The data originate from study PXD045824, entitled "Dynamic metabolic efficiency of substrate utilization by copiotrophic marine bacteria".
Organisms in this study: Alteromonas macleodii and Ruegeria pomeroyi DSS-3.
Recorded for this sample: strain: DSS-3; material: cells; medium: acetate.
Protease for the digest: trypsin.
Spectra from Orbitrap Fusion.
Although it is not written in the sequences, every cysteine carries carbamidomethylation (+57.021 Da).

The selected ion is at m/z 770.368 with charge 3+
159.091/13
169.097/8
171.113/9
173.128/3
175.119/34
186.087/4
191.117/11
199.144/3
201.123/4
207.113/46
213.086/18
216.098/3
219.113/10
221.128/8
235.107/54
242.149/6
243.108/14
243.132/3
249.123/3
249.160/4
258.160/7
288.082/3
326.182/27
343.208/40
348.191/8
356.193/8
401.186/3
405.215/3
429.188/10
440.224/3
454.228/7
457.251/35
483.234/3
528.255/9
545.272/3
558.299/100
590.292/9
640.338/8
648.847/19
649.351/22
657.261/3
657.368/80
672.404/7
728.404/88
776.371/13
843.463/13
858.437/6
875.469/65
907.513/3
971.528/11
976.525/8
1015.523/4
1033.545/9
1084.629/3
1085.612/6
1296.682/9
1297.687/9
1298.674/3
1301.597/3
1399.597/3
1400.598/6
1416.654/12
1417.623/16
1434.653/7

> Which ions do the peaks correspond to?
159.091 [imm(W)], 169.097 [int(PA)], 171.113 [int(IG)], 173.128 [int(VT-CO)], 175.119 [y1], 186.087 [int(GQ)], 191.117 [int(FA-CO)], 201.123 [int(VT)], 207.113 [a2], 216.098 [int(TN)], 219.113 [int(FA)], 221.128 [int(TF-CO)], 235.107 [b2], 243.108 [int(GGQ)], 249.123 [int(TF)], 288.082 [int(DGD)], 326.182 [y3-NH3], 343.208 [y3], 348.191 [b3], 356.193 [y7-NH3++], 405.215 [b4], 429.188 [int(GGQW)], 440.224 [y4-NH3], 457.251 [y4], 558.299 [y5], 590.292 [b6], 640.338 [y6-NH3], 657.368 [y6], 728.404 [y7], 776.371 [b7], 875.469 [y8], 976.525 [y9], 1015.523 [y10-H2O], 1033.545 [y10], 1416.654 [y14-H2O]

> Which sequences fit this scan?
AYIGGQWVDGDNGTFAVTNPAR 0.99
Likely interfering peptide: AGLPDLQNGPSSLIR [z=2] - 242.149 [b3], 454.228 [b5], 672.404 [y6], 843.463 [y8], 971.528 [y9], 1296.682 [y12]